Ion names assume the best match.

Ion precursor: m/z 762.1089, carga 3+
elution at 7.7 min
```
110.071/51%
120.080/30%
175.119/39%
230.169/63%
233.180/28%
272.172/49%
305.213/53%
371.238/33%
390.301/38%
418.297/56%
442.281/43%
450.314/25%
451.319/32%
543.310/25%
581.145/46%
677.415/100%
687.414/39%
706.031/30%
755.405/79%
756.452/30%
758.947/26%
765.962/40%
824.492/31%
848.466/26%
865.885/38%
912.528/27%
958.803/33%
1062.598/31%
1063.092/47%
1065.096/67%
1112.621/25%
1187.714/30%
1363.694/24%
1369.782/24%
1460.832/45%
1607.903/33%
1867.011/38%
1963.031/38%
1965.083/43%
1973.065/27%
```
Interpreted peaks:
175.119 → y1
272.172 → y2
371.238 → y3
442.281 → y4
755.405 → y7
1187.714 → y8
687.414 → y10²⁺
1460.832 → y11
1607.903 → y12
1867.011 → y15
418.297 → b1
677.415 → b4
824.492 → b5
756.452 → b9-H2O²⁺
390.301 → a1
120.080 → Imm-F
305.213 → intact tag
Match: [TMTpro]-ITSAFSSVK[TMTpro]PSEAVPR [0.99]
Calculated monoisotopic mass: 2283.3084 Da
Explained intensity: 48%
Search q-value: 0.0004
Protein: Junctional cadherin 5-associated protein (JCAD, Q9P266)
Protein positions: 1005-1020
Organism: Homo sapiens
Order not fixed by the main ion series: T2-A4, S7-V8, P10-E12

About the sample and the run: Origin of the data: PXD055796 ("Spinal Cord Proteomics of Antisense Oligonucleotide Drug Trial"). Material from Homo sapiens was analysed. Sample details: run type: fraction series; material: spinal cord tissue; extract: high-pH reversed-phase peptide fraction; fraction: 28. Digestion was done with trypsin. Run on Orbitrap Astral, fragmented with HCD.